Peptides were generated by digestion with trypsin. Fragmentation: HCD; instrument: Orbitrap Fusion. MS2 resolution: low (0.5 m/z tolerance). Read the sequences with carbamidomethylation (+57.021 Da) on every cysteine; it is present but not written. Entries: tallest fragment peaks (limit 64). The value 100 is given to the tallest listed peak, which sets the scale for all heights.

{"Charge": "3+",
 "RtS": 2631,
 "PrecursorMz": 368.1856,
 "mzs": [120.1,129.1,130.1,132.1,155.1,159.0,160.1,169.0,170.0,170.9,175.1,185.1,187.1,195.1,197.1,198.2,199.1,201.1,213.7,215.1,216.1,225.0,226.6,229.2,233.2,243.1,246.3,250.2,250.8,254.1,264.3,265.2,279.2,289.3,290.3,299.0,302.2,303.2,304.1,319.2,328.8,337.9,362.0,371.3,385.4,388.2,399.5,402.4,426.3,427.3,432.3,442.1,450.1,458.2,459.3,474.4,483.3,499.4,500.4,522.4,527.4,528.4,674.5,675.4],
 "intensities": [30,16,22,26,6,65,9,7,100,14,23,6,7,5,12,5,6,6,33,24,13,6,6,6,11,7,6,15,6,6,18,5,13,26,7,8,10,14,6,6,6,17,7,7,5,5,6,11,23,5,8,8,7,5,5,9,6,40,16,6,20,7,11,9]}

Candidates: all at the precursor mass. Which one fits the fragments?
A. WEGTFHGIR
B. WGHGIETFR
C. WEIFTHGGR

It is C, WEIFTHGGR. b and y ions that find a matching peak: 3 for A, 3 for B and 9 for C.

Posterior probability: 0.99
Fragment annotation: {"F immonium": 120.1, "W immonium": 159.0, "y1": 175.1, "y4++": 213.7, "y5++": 264.3, "y3": 289.3, "y6++": 337.9, "y4": 426.3, "y5": 527.4, "y5 M+1": 528.4, "y6": 674.5}